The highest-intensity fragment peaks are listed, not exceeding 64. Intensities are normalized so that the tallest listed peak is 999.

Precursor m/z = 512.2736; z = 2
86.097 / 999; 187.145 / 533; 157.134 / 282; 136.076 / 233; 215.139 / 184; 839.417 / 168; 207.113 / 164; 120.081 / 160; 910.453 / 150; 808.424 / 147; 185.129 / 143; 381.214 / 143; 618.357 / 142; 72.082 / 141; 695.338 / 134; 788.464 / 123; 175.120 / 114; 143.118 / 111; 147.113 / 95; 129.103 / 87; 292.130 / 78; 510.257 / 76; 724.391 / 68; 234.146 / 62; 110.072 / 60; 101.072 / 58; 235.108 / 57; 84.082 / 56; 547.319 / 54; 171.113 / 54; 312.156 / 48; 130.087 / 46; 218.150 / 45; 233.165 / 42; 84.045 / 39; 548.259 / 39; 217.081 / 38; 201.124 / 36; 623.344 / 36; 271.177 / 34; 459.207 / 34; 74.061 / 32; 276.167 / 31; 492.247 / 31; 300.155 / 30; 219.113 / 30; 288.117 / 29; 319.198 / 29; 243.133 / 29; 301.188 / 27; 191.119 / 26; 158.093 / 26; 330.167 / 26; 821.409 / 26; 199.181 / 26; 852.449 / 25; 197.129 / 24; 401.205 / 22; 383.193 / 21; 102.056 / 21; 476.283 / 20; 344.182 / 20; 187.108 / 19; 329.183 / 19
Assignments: y1 (147.113); y2 (234.146); y3 (381.214); y4 (510.257); y5 (623.344); y6 (724.391); y7 (839.417); y8 (910.453); b2 (185.129); b3 (300.155); b4 (401.205); y1-H2O (129.103); y1-NH3 (130.087); y4-H2O (492.247); y7-H2O (821.409); b4-H2O (383.193); a2 (157.134); internal TI-CO (187.145); internal TI-H2O (197.129); internal FS-CO (207.113); internal TI (215.139); internal DT (217.081); internal FS (235.108); internal IE (243.133); internal DTI-H2O (312.156); internal DTI (330.167); internal TIE (344.182); internal DTIE (459.207); T immonium (74.061); E-H2O immonium (84.045); K-NH3 immonium (84.082); L/I immonium (86.097); E immonium (102.056); F immonium (120.081)
Proposed peptide: IADTIEFSK - high, 99%
PTMs: none
Calculated mass: 1022.5284 Da
Share of listed intensity explained: 67%
Protein match: T-complex protein 1 subunit epsilon (SMACR_06155, A0A8S8ZFU0)
Taxon: Sordaria macrospora
Order not fixed by the main ion series: none

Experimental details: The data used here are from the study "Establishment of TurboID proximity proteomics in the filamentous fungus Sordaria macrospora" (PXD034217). Organism(s): Sordaria macrospora. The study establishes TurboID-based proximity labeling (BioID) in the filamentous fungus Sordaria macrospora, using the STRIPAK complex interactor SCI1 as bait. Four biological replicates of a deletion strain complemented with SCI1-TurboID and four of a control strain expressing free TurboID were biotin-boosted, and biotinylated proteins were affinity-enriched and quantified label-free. Experimental condition: material: mycelium; medium: Sordaria Westergaard's medium with 50 nM biotin and 40 mg/L arginine; time: 4 days growth; treatment: biotin boost 10 µM, 30 min; extract: biotin affinity purification (Strep-Tactin). The sample was digested using trypsin. The data come from Q Exactive HF. The software merged each recognised isotope cluster into one peak at charge 1.